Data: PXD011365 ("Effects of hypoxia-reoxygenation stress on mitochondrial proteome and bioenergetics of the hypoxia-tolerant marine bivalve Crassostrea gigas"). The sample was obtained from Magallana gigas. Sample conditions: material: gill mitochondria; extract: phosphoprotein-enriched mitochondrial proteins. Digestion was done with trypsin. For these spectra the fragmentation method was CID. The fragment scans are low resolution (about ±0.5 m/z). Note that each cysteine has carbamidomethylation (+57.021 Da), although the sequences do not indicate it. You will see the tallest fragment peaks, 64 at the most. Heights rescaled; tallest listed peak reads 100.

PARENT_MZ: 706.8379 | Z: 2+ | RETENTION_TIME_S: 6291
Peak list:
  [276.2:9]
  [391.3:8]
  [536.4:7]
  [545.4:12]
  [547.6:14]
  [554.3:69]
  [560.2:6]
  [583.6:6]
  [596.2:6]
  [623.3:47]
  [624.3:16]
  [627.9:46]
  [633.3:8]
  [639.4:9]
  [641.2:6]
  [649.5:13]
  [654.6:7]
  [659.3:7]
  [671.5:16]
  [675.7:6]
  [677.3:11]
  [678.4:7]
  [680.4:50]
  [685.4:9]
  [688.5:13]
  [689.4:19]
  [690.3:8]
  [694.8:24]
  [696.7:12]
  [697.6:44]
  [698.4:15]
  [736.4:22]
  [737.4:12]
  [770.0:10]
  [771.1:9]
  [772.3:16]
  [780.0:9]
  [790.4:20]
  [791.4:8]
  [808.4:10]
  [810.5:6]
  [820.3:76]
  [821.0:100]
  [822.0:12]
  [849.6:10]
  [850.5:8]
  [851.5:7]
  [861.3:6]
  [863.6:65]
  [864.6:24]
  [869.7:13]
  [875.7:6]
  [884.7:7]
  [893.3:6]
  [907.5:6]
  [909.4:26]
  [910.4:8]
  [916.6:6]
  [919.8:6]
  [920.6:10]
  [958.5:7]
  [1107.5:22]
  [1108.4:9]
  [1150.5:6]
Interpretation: FDGDELISFQNK [0.99]
Formula: C63H93N15O22; Share of listed intensity explained: 22%; Bonds covered: 7 of 11; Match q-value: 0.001; Neutral mass: 1411.661 Da; Order taken from the database: D4-E5, F9-K12
What each peak is: 536.4 y4, 547.6 y9^2, 623.3 y5, 624.3 y5 13C, 633.3 y11^2, 659.3 b6-H2O, 677.3 b6, 697.6 precursor-H2O^2, 736.4 y6, 737.4 y6 13C, 772.3 b7-H2O, 790.4 b7, 791.4 b7 13C, 849.6 y7, 1150.5 y10